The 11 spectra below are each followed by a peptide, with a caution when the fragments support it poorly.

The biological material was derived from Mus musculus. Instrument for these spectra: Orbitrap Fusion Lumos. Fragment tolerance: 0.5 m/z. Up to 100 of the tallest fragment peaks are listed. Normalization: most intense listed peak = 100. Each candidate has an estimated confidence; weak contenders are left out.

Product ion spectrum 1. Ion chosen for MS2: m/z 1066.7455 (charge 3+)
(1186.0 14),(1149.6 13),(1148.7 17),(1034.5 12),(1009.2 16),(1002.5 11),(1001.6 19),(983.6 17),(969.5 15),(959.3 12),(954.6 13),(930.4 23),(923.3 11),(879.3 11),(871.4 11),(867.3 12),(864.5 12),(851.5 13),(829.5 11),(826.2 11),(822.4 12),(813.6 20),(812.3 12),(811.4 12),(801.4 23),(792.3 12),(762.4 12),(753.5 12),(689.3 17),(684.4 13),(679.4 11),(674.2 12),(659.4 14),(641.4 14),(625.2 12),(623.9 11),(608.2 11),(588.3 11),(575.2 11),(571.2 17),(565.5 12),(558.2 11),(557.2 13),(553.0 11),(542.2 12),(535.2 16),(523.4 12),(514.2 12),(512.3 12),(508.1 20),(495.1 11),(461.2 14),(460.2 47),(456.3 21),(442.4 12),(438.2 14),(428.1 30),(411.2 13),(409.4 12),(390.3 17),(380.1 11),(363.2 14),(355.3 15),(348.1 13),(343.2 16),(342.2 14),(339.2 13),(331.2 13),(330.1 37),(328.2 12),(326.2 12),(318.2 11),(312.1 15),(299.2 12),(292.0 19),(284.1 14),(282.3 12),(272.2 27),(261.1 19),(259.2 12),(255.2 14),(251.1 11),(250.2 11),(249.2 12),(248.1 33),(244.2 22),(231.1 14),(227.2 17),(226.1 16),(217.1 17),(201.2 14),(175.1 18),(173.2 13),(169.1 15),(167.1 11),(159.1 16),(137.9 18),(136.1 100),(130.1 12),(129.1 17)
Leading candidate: unassigned
Measured neutral mass: 3197.215 Da

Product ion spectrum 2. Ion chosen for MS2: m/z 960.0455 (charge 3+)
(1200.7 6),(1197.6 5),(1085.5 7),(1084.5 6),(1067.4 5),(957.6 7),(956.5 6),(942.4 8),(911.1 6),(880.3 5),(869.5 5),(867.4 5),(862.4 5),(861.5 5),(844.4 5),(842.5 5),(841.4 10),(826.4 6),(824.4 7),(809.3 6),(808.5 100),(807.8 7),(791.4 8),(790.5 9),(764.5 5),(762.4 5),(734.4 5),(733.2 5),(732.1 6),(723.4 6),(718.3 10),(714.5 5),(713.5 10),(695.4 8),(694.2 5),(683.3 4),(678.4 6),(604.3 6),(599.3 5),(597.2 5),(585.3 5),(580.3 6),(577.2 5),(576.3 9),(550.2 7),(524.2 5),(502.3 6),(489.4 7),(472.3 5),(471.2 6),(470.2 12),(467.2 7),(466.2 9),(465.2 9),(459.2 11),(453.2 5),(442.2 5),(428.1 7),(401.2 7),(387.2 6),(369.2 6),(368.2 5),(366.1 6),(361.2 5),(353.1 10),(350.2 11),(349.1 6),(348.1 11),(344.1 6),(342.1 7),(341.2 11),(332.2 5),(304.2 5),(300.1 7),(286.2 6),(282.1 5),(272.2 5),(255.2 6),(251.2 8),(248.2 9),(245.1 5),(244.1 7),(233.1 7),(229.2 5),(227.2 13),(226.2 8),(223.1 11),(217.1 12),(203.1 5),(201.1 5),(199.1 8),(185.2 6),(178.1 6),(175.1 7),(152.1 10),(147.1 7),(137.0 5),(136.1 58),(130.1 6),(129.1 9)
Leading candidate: YSDTTDS(+79.97)DPENEPFDEDQHSQITK
Estimated probability: 85%
Could also be: YSDTT(+79.97)DSDPENEPFDEDQHSQITK, 10%
The fragments leave the site open.
PTMs: phosphorylation on S7
Chemical formula: C116H169N30O54P
Calculated monoisotopic mass: 2877.1138 Da
Matched intensity: 27%
Bond coverage: 14 of 23
Measured neutral mass: 2877.115 Da
Assignments under the best match: y1-H2O+ = 129.1; Y immonium = 136.1; y1+ = 147.1; a2+ = 223.1; b2-H2O+ = 233.1; y2+ = 248.2; b2+ = 251.2; b3-H2O+ = 348.1; y3+ = 361.2; b3+ = 366.1; y4+ = 489.4; b5-H2O+ = 550.2; y5+ = 576.3; y5+ 13C = 577.2; b6+ = 683.3; y6+ = 713.5; y6+ 13C = 714.5; y7+ = 841.4; y7+ 13C = 842.5; b8-H3PO4+ = 867.4; y8+ = 956.5; y16++ = 957.6; y9+ = 1085.5; y10+ = 1200.7

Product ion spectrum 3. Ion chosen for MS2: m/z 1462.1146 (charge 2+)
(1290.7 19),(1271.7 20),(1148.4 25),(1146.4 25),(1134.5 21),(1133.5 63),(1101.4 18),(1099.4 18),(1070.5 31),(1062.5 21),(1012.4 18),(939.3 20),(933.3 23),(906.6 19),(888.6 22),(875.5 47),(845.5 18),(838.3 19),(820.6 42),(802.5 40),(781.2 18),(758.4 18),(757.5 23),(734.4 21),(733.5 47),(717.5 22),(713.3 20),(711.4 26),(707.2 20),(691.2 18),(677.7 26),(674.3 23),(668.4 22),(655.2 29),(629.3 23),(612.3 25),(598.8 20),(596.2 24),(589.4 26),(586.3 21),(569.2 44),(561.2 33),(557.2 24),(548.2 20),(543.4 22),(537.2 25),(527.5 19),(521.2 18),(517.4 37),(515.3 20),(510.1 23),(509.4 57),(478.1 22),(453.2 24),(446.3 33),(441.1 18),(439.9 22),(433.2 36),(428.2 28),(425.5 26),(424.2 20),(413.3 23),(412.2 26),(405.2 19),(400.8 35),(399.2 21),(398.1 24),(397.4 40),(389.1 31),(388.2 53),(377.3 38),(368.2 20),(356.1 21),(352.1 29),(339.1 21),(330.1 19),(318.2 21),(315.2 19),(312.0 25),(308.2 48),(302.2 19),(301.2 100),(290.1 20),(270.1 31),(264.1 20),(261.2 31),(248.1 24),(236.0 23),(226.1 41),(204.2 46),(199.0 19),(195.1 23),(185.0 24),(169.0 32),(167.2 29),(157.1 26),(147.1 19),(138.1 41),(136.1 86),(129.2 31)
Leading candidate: no peptide assigned
Measured neutral mass: 2922.215 Da

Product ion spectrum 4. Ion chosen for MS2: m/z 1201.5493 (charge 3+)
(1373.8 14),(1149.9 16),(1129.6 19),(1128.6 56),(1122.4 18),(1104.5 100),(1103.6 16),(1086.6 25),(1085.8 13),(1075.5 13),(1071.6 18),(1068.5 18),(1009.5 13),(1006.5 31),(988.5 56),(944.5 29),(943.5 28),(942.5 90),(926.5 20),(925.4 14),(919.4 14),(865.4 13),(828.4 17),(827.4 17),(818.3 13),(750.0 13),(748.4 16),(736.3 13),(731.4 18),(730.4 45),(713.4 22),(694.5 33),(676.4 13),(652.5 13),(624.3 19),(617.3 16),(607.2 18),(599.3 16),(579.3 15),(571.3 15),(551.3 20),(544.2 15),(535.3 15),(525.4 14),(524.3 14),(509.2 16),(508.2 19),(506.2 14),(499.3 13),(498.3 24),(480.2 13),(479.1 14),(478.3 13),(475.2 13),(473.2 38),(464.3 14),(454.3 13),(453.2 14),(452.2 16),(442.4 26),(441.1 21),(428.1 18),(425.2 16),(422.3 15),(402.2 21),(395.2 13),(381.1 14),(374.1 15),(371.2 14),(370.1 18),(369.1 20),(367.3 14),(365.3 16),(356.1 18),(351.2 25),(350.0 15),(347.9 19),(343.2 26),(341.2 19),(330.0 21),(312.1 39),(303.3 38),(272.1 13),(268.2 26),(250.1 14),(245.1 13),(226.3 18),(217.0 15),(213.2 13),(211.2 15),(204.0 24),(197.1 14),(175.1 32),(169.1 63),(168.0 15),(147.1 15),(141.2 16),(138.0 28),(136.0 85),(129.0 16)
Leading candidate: no reliable match
Measured neutral mass: 3601.626 Da

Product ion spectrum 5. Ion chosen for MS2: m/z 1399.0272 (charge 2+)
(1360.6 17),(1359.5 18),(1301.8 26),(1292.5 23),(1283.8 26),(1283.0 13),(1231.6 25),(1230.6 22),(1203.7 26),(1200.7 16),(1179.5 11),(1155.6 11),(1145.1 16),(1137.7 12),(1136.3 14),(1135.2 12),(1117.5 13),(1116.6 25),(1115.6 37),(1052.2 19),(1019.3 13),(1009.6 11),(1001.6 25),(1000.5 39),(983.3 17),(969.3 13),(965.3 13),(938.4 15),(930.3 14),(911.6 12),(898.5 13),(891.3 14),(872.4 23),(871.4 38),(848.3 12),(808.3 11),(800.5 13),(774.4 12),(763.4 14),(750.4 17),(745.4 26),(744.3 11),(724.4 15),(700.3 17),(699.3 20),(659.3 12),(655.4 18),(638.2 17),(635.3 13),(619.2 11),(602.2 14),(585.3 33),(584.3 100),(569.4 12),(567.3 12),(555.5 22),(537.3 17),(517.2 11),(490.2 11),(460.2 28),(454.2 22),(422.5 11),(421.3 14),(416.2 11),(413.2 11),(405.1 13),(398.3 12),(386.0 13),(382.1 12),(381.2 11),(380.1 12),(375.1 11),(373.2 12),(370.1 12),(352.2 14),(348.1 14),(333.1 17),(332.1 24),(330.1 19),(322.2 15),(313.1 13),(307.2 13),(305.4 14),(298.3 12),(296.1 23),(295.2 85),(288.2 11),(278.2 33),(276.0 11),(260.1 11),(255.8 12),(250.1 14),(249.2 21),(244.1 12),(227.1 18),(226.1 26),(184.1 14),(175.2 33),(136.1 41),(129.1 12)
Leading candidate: SPQGS(+79.97)SESTSS(+79.97)DKEDDEATDYVFR
Estimated probability: 10%
Could also be: SPQGS(+79.97)SESTS(+79.97)SDKEDDEATDYVFR, 10%; SPQGSSESTS(+79.97)S(+79.97)DKEDDEATDYVFR, 10%; SPQGS(+79.97)SEST(+79.97)SSDKEDDEATDYVFR, 10%
The fragments leave the site open.
Measured neutral mass: 2796.040 Da
Assignments under the best match: Y immonium = 136.1; y1+ = 175.2; b3-H2O+ = 295.2; b3+ = 313.1; y2+ = 322.2; b4-H2O+ = 352.2; y3+ = 421.3; b5+ = 537.3; y4+ = 584.3; y4+ 13C = 585.3; y5+ = 699.3; y6+ = 800.5; y7+ = 871.4; y7+ 13C = 872.4; b10-H3PO4+ = 930.3; y8+ = 1000.5; y8+ 13C = 1001.6; y9+ = 1115.6; y9+ 13C = 1116.6; y10+ = 1230.6; b12-H2O+ = 1292.5; y11+ = 1359.5; y11+ 13C = 1360.6

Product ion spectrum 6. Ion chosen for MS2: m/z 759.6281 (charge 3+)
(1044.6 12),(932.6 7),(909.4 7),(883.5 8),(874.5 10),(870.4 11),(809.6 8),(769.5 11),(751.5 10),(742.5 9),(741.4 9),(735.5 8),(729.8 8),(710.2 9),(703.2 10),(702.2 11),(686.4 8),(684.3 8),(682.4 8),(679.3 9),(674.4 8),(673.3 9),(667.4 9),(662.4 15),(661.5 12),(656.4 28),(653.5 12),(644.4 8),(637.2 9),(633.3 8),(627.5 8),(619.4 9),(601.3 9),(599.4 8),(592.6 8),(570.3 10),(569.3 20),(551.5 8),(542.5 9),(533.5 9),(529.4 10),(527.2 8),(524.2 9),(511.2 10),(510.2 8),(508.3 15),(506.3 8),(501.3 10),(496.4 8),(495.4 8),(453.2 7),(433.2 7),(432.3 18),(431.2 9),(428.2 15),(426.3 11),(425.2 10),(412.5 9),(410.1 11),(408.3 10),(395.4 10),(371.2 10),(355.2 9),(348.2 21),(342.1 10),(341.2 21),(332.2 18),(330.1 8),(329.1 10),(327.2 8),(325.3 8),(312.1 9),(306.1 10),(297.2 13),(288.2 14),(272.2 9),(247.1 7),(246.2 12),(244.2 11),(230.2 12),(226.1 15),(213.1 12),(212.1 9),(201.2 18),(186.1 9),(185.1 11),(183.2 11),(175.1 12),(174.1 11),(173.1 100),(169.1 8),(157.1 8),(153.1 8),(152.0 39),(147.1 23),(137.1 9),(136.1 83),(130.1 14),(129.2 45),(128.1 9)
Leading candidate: SIQGSSTS(+79.97)S(+79.97)SASS(+79.97)TLSHGEVK
Estimated probability: 10%
Could also be: SIQGSSTSSSAS(+79.97)S(+79.97)T(+79.97)LSHGEVK, 10%; SIQGS(+79.97)STSS(+79.97)SASS(+79.97)TLSHGEVK, 10%; SIQGSS(+79.97)TSS(+79.97)SASS(+79.97)TLSHGEVK, 10%
The fragments leave the site open.
Measured neutral mass: 2275.862 Da
Assignments under the best match: y1-H2O+ = 129.2; y1+ = 147.1; a2+ = 173.1; b2+ = 201.2; y2+ = 246.2; y4+ = 432.3; y4+ 13C = 433.2; y5+ = 569.3; y5+ 13C = 570.3; b7-NH3+ = 644.4; y6+ = 656.4; b7+ = 661.5; y7+ = 769.5; y8+ = 870.4; b17-H3PO4++ = 874.5

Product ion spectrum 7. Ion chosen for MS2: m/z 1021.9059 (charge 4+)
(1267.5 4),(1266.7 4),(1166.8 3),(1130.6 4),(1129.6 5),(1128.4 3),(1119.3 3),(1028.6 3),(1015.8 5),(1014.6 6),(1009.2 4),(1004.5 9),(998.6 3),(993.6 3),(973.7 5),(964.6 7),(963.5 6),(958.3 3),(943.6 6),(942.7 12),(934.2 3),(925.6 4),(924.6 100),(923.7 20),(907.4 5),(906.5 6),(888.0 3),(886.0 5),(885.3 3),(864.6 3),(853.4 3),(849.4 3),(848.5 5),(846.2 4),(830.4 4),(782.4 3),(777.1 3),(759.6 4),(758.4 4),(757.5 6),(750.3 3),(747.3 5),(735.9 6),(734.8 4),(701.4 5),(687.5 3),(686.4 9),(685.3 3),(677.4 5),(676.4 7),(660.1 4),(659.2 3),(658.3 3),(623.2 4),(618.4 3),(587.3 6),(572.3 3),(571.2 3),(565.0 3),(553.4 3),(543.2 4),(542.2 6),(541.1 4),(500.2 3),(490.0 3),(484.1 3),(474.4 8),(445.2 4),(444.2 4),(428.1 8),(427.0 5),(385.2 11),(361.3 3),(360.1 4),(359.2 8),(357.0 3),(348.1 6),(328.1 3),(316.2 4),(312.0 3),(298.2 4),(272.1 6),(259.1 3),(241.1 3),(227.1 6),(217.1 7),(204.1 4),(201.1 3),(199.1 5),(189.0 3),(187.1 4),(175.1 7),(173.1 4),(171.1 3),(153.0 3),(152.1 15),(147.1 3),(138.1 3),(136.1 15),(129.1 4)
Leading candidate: VTDYSSSSEES(+79.97)ESSEEEEEDGESETHDGTVAVSDIPR
Estimated probability: 15%
Could also be: VTDYSSSSEESES(+79.97)SEEEEEDGESETHDGTVAVSDIPR, 15%; VTDYSSSSEESESS(+79.97)EEEEEDGESETHDGTVAVSDIPR, 10%; VTDYSS(+79.97)SSEESESSEEEEEDGESETHDGTVAVSDIPR, 10%
The fragments leave the site open.
Measured neutral mass: 4083.594 Da
Assignments under the best match: Y immonium = 136.1; a2+ = 173.1; y1+ = 175.1; b2+ = 201.1; y2+ = 272.1; b3+ = 316.2; y3+ = 385.2; y4+ = 500.2; y5+ = 587.3; y6+ = 686.4; y6+ 13C = 687.5; y7+ = 757.5; y18++ = 942.7; y10+ = 1014.6; y11+ = 1129.6; y12+ = 1266.7; y12+ 13C = 1267.5

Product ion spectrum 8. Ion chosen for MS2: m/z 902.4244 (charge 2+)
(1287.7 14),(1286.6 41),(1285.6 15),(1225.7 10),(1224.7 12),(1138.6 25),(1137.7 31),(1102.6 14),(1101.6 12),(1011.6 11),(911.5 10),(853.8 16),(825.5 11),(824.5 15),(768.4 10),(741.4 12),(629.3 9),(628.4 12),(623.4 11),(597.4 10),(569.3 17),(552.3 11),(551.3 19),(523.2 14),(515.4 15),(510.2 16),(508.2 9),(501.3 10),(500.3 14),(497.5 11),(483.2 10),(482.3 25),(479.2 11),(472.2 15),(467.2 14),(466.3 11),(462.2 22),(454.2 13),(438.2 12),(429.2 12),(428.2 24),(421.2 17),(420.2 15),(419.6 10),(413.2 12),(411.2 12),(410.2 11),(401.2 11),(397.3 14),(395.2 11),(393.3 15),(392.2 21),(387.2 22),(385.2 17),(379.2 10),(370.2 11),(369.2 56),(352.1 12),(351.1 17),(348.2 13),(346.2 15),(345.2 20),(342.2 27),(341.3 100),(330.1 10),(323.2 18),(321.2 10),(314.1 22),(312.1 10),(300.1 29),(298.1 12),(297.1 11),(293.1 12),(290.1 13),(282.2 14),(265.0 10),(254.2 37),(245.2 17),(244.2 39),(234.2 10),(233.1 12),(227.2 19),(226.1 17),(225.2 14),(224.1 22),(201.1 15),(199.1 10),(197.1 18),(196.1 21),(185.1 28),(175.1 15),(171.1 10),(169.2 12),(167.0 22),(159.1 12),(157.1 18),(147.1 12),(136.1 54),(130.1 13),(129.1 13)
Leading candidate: SPSDLS(+79.97)PESPVLSSPPK
Estimated probability: 50%
Could also be: S(+79.97)PSDLSPESPVLSSPPK, 40%; SPS(+79.97)DLSPESPVLSSPPK, 5%
The fragments leave the site open.
Measured neutral mass: 1802.834 Da
Assignments under the best match: y1-H2O+ = 129.1; y1-NH3+ = 130.1; y1+ = 147.1; a2+ = 157.1; b2-H2O+ = 167.0; b2+ = 185.1; y2-H2O+ = 226.1; y2-NH3+ = 227.2; y2+ or a3+ = 244.2; b3-H2O+ = 254.2; y3+ = 341.3; b4-H2O+ = 369.2; b4-H2O+ 13C = 370.2; b4+ = 387.2; y4-H2O+ = 410.2; y4-NH3+ = 411.2; y4+ = 428.2; a5+ = 472.2; b5-H2O+ = 482.3; b5-H2O+ 13C = 483.2; b5+ = 500.3; y5+ = 515.4; b6-H3PO4+ or y11++ = 569.3; y6+ = 628.4; y8+ = 824.5; y9+ = 911.5; y11+ = 1137.7; y11+ 13C = 1138.6; y12-H2O+ = 1286.6

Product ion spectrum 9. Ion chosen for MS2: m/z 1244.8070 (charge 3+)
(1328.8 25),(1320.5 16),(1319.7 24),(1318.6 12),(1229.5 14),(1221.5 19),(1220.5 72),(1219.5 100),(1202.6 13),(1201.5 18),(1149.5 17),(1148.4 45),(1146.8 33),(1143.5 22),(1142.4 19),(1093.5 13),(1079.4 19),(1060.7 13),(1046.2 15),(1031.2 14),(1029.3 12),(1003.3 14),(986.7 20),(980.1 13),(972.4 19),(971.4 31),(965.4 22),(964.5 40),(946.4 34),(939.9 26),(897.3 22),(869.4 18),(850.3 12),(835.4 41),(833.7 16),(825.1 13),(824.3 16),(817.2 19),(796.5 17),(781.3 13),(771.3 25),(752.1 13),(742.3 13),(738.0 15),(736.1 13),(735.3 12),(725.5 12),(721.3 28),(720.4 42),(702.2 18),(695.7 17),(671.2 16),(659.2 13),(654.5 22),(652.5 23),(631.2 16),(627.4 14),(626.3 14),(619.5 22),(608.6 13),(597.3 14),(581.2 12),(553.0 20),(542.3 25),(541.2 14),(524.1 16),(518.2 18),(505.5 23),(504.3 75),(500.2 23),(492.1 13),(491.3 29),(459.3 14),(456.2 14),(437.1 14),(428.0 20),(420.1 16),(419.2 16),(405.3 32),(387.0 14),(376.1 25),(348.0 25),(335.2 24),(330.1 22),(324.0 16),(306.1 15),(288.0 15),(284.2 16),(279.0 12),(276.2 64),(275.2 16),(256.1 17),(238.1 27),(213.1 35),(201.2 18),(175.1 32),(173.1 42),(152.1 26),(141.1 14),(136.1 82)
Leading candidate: not identified
Measured neutral mass: 3731.399 Da

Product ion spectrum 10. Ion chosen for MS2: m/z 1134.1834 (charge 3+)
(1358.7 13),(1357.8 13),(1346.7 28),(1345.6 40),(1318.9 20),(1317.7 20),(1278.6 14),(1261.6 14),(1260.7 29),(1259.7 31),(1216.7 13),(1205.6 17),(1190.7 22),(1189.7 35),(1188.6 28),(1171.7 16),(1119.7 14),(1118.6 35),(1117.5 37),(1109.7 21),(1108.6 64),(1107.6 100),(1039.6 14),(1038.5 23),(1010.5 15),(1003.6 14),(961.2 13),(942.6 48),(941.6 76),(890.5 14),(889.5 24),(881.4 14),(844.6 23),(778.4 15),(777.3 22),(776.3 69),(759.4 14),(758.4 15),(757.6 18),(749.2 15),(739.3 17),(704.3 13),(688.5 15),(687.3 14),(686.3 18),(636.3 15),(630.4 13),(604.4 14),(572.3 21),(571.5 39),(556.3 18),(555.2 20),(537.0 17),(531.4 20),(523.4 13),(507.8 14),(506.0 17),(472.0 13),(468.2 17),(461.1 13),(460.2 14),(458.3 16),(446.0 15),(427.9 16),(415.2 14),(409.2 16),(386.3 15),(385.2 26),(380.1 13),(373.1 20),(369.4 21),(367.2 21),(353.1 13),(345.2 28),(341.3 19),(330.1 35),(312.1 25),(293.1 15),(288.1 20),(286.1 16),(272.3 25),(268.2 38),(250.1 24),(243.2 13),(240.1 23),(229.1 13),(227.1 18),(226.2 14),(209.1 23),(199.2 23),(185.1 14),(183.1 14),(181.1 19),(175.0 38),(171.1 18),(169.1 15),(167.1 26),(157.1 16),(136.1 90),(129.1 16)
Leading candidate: RDTSSNDINGGVEPTPSTVST(+79.97)PS(+79.97)PSADLLGLR
Estimated probability: 35%
Could also be: RDTSSNDINGGVEPT(+79.97)PSTVSTPS(+79.97)PSADLLGLR, 30%; RDTSSNDINGGVEPTPSTVS(+79.97)TPS(+79.97)PSADLLGLR, 15%; RDTSSNDINGGVEPTPS(+79.97)TVSTPS(+79.97)PSADLLGLR, 5%
The fragments leave the site open.
Measured neutral mass: 3399.528 Da
Assignments under the best match: a1+ = 129.1; y1+ = 175.0; b2+ = 272.3; y3+ or a3+ = 345.2; b3+ = 373.1; y4+ = 458.3; b4+ = 460.2; y5+ = 571.5; y6+ = 686.3; y7+ = 757.6; b7+ = 776.3; b7+ 13C = 777.3; y8+ = 844.6; b8+ = 889.5; b8+ 13C = 890.5; y9+ = 941.6; y9+ 13C = 942.6; y10-H3PO4+ = 1010.5; y11-H3PO4+ = 1107.6; b11+ = 1117.5; y11-NH3+ or a12+ = 1188.6; y11+ = 1205.6; b12+ = 1216.7; a13+ = 1317.7; b13+ = 1345.6; b13+ 13C = 1346.7

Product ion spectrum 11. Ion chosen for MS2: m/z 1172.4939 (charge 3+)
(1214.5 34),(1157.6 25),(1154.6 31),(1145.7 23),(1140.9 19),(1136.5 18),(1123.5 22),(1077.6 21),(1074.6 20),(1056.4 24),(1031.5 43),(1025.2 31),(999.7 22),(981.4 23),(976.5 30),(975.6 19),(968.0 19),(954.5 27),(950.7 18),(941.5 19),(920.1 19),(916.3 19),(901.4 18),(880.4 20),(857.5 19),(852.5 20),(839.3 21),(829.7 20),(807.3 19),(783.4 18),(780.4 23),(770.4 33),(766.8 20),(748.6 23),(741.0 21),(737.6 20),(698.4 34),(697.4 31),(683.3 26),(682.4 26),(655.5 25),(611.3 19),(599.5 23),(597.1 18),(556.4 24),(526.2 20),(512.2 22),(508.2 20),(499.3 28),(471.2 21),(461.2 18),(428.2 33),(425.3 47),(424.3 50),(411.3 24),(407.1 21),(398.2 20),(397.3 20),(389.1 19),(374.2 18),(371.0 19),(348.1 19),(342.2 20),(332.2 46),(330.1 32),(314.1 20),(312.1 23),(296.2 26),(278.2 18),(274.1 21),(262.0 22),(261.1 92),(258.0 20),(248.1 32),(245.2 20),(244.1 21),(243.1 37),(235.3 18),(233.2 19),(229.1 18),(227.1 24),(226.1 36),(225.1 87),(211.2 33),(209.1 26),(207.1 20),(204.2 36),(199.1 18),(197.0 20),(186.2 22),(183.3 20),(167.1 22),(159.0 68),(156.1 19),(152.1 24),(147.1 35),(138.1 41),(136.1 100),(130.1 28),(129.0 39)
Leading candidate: no peptide assigned
Measured neutral mass: 3514.460 Da